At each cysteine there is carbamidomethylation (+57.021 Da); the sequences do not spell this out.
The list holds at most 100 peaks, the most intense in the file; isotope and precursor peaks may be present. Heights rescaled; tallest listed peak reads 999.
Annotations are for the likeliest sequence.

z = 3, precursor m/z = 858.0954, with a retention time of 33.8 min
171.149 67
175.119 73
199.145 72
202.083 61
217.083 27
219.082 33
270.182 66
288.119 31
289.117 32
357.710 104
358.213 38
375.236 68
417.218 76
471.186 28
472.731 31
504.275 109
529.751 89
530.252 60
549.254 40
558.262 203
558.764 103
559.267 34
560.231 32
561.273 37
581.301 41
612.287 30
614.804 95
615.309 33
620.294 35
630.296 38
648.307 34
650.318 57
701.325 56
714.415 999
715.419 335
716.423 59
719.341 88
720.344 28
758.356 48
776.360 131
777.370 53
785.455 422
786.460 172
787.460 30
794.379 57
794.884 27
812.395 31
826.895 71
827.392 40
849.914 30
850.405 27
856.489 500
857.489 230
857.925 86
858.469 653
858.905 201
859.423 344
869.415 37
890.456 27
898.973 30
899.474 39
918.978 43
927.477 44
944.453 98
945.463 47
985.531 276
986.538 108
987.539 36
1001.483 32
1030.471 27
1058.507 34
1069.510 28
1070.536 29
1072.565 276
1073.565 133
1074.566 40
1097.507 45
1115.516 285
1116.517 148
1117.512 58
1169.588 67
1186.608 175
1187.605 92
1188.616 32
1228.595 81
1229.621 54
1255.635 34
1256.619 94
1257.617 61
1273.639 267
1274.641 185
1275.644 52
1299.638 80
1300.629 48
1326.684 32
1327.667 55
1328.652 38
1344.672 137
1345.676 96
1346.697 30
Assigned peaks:
- 175.119: y(1)
- 375.236: y(3)
- 504.275: y(4)
- 714.415: y(6)
- 357.710: y(6)^2
- 785.455: y(7)
- 856.489: y(8)
- 985.531: y(9)
- 1072.565: y(10)
- 1186.608: y(11)
- 1273.639: y(12)
- 1344.672: y(13)
- 898.973: y(19)^2
- 927.477: y(20)^2
- 199.145: b(2)
- 270.182: b(3)
- 417.218: b(4)
- 561.273: b(6)
- 648.307: b(7)
- 719.341: b(8)
- 776.360: b(9)
- 944.453: b(11)
- 1001.483: b(12)
- 1058.507: b(13)
- 1115.516: b(14)
- 1228.595: b(15)
- 1299.638: b(16)
- 1169.588: y(11)-NH3
- 1255.635: y(12)-H2O
- 1256.619: y(12)-NH3
- 1326.684: y(13)-H2O
- 1327.667: y(13)-NH3
- 890.456: y(19)-NH3^2
- 630.296: b(7)-H2O
- 701.325: b(8)-H2O
- 758.356: b(9)-H2O
- 1097.507: b(14)-H2O
- 171.149: a(2)
- 202.083: int(SN)
- 217.083: int(SE)
- 219.082: int(AM[Oxidation])
- 288.119: int(SEA)
- 289.117: int(SNS)
- 358.213: y(6)^2 iso1
- 715.419: y(6) iso1
- 716.423: y(6) iso2
- 720.344: b(8) iso1
- 777.370: b(9) iso1
- 786.460: y(7) iso1
- 787.460: y(7) iso2
- 857.489: y(8) iso1
- 899.474: y(19)^2 iso1
- 945.463: b(11) iso1
- 986.538: y(9) iso1
- 987.539: y(9) iso2
- 1073.565: y(10) iso1
- 1074.566: y(10) iso2
- 1116.517: b(14) iso1
- 1117.512: b(14) iso2
- 1187.605: y(11) iso1
- 1188.616: y(11) iso2
- 1257.617: y(12)-NH3 iso1
- 1274.641: y(12) iso1
- 1275.644: y(12) iso2
- 1345.676: y(13) iso1
Likeliest peptide: VVAM[Oxidation]SGSAGPAGGGLASNSEAAPIETVR
Probability correct: 0.99
Chemical formula: C106H178N32O40S; Precursor mass error: +1.7 ppm; Intensity explained: 73%; Bonds covered: 22 of 27; Neutral mass: 2571.264 Da; Stretches of unproven order: S5-G6, P10-A11, P23-I24, T26-V27

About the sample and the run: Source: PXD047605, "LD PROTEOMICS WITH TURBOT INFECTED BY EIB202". Species of origin: Scophthalmus maximus. Experimental condition: material: liver lipid droplets; time: 48 hours post-injection; treatment: PBS injection (control). Cleaved with trypsin. Spectra from Q Exactive HF, fragmentation method HCD.